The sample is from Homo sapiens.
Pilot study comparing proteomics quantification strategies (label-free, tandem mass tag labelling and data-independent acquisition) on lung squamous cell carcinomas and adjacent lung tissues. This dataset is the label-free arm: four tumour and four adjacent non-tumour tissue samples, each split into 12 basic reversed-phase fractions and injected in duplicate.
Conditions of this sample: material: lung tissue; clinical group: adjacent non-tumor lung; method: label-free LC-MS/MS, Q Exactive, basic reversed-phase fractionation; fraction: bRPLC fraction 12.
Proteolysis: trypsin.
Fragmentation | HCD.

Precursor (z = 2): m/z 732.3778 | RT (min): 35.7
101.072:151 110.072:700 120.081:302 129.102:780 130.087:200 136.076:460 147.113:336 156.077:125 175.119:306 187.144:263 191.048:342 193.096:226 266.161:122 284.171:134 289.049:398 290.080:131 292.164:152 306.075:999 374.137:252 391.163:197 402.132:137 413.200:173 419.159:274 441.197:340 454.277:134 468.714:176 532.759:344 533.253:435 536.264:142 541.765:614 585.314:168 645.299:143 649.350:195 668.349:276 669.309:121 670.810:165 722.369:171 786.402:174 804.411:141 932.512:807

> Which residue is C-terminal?
Lysine, i.e. K.

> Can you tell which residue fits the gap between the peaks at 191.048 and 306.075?
The gap comes to 115.027. The residue that fits is aspartate (D), residue mass 115.027.

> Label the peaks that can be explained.
147.113 [y1 +K] | 284.171 [y2 +H] | 454.277 [y4 +GL] | 585.314 [y5 +M] | 722.369 [y6 +H] | 932.512 [y8 +PL] | 191.048 [b1 +(carb)-M(ox)] | 306.075 [b2 +D] | 419.159 [b3 +L] | 129.102 [y1-H2O] | 130.087 [y1-NH3] | 266.161 [y2-H2O] | 391.163 [a3] | 536.264 [internal PLHMG] | 649.350 [internal PLHMGL] | 110.072 [immonium H]

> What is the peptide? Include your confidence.
(carb)-M(ox)DLLPLHMGLHK (0.99)